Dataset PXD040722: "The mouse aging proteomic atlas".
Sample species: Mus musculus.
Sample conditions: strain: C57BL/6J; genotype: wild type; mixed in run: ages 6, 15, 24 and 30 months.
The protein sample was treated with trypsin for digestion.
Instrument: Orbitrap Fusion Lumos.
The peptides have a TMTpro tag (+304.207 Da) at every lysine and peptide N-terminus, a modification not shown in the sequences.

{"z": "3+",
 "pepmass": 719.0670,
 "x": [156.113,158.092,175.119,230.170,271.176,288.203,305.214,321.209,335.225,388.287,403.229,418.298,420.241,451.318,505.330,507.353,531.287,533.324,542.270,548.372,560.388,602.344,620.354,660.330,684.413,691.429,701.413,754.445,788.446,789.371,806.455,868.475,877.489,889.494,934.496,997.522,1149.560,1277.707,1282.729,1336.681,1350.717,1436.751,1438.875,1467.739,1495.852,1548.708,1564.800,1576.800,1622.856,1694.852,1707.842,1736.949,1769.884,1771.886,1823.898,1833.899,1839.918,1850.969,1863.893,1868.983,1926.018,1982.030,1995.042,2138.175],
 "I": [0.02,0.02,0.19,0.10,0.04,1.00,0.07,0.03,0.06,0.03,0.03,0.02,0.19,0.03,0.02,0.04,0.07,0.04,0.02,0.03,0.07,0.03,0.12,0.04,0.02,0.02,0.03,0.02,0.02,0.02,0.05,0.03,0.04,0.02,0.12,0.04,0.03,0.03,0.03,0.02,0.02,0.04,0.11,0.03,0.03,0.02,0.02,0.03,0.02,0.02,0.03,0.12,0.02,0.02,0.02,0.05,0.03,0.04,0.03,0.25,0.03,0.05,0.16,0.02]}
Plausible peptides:
  DLSVSAGKEEQDIR - very strong
Formula: C79[13C]14H157N21[15N]4O32; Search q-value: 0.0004; Protein match: Adhesion G protein-coupled receptor F5 (Adgrf5, G5E8Q8); Residues: 750-763
Marked peaks:
y2	288.203
b1	420.241
y1	175.119
b3	620.354
b12++	934.496
tag ion	305.214
y4	531.287
b5	806.455
b6	877.489
y5	660.330
b2	533.324
y2-NH3	271.176
b12-NH3	1850.969
y10	1436.751
b3-H2O	602.344
y13++	868.475
y3	403.229
b9	1495.852
b4-H2O	701.413
y1-NH3	158.092
y12	1622.856
y6	789.371
a2	505.330
b5-H2O	788.446